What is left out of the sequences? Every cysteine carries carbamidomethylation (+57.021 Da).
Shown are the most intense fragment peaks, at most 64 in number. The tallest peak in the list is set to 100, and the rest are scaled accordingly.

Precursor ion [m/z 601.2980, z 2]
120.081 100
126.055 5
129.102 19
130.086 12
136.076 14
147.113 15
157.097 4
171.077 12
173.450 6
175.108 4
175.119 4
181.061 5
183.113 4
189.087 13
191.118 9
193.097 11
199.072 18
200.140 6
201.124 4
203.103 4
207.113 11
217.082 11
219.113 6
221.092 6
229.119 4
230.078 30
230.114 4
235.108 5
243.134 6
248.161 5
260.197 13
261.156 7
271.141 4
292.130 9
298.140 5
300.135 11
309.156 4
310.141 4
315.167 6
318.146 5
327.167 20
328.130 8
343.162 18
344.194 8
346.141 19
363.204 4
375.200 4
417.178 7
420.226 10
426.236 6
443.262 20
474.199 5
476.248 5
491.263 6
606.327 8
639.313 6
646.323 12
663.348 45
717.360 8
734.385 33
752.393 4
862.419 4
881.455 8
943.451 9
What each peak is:
147.113	y1
375.200	y4
476.248	y5
639.313	y6
752.393	y7
221.092	b2
129.102	y1-18
130.086	y1-17
230.114	y5-17^2
734.385	y7-18
193.097	a2
136.076	Y immonium
Candidate: GYTQIYTGNGK - 98%
Modified residues: none
Molecular formula: C53H80N14O18
Monoisotopic mass: 1200.5775 Da
Mass error: +3.3 ppm
Bonds covered: 6 of 10
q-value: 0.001
Source protein: Putative cob(I)yrinic acid a,c-diamide adenosyltransferase (cobO, D5RFR4)
Location: 4-14
Order taken from the database: G1-Y2, T3-Q4, G8-G10

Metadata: The sample analysed here came from Fusobacterium nucleatum subsp. nucleatum ATCC 23726. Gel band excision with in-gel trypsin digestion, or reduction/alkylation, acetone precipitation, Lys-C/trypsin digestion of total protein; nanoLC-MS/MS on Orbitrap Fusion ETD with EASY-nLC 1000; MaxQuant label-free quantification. Sample conditions: strain: ATCC 23726; material: cells; genome: NZ_CP028109.1. The enzyme used for digestion was trypsin. Instrument = Orbitrap Fusion; fragmentation = HCD.